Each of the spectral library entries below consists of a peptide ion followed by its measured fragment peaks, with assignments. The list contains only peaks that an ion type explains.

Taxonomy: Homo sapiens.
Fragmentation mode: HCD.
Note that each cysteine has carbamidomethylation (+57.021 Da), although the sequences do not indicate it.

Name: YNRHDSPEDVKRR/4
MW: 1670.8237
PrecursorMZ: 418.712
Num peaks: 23
102.0552 7 Imm-E
110.0712 13 Imm-H
112.0867 4 Imm-R-NH3
136.0755 100 Imm-Y
175.1187 31 y1
185.0912 4 int. SP
227.1027 4 int. PE
271.1823 6 y4-NH3^2
279.6948 94 y4^2
286.1385 13 b4^2
335.1418 5 b5-NH3^2
337.2071 4 y5^2
342.1282 7 int. PED
343.6530 30 b5^2
387.1672 16 b6^2
401.7287 8 y6^2
450.2547 50 y7^2
493.7720 44 y8^2
503.5943 38 y12^3
503.9252 40 y12^3 isotope
523.2330 6 int. NRHD
551.2842 21 y9^2
557.7306 15 b9^2
P(correct): 0.99